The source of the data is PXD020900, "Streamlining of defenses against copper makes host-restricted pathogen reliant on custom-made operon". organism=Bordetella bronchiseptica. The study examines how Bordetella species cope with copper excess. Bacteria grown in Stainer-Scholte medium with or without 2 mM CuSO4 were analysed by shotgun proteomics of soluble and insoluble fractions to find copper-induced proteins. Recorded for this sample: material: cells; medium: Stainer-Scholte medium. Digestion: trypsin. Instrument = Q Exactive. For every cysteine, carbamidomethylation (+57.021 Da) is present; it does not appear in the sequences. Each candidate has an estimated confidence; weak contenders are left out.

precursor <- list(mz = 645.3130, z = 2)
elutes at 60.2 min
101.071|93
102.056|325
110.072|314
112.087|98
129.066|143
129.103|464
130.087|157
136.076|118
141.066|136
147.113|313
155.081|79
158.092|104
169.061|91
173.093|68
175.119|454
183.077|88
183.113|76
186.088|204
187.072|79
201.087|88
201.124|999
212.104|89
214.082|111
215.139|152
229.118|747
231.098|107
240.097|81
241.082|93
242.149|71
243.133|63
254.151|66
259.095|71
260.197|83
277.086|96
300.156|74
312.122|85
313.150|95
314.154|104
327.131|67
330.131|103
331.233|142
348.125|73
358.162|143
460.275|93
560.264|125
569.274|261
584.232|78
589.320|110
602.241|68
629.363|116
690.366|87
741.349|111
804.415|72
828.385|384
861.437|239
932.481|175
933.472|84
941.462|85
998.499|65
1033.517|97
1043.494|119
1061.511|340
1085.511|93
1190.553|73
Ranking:
* VEEAGNTEEALK (99%)
Mods: none
Elemental formula: C53H88N14O23
Precursor mass error: -2.5 ppm
Share of listed intensity explained: 47%
From protein: Arginine biosynthesis bifunctional protein ArgJ (argJ, Q7WF54)
Residues: 289-300
Species: Bordetella bronchiseptica
Neutral mass: 1288.611 Da
Order not fixed by the main ion series: none
What each peak is:
- 102.056: Imm-E
- 129.103: y1-H2O
- 130.087: y1-NH3
- 147.113: y1
- 201.124: a2
- 229.118: b2
- 260.197: y2
- 312.122: internal EEA-H2O
- 330.131: internal EEA
- 331.233: y3
- 358.162: b3
- 460.275: y4
- 589.320: y5
- 690.366: y6
- 804.415: y7
- 861.437: y8
- 1043.494: y10-H2O
- 1061.511: y10
- 1190.553: y11